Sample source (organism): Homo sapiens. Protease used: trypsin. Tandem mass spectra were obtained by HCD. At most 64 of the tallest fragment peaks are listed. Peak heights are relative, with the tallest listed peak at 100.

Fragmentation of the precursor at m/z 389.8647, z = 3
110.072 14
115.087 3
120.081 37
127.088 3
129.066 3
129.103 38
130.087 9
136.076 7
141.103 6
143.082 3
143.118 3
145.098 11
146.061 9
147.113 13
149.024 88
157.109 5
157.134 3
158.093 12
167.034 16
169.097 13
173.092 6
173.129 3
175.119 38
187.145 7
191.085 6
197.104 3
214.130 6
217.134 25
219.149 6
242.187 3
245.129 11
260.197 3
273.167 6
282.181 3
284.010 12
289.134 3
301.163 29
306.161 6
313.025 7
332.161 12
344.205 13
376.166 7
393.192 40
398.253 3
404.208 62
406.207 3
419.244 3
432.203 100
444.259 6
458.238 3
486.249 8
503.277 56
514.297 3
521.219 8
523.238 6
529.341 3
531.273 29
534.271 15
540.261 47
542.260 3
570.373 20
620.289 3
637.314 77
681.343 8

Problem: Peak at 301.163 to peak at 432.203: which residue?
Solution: gap=131.040; residue=methionine (M); residue mass=131.040

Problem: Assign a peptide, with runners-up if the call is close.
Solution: RGSMVPFSMR
Confidence: 99%

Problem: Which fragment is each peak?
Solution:
m/z 175.12: y(1)+ +R
m/z 306.16: y(2)+ +M
m/z 393.19: y(3)+ +S
m/z 540.26: y(4)+ +F
m/z 637.31: y(5)+ +P
m/z 214.13: b(2)+ +RG
m/z 301.16: b(3)+ +S
m/z 432.20: b(4)+ +M
m/z 531.27: b(5)+ +V
m/z 157.11: y(1)-H2O+
m/z 158.09: y(1)-NH3+
m/z 289.13: y(2)-NH3+
m/z 376.17: y(3)-NH3+
m/z 523.24: y(4)-NH3+
m/z 620.29: y(5)-NH3+
m/z 197.10: b(2)-NH3+
m/z 273.17: a(3)+
m/z 404.21: a(4)+
m/z 503.28: a(5)+
m/z 217.13: int PF-CO
m/z 245.13: int PF
m/z 332.16: int PFS
m/z 120.08: Imm-F

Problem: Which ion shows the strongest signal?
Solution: Ion b(4)+ is the peak at m/z 432.203: the first 4 residues (RGSM), charge 1+.

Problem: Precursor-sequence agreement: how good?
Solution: Error in ppm: +2.9 (calculated m/z 389.8636).

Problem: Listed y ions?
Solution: y1, y2, y3, y4 and y5.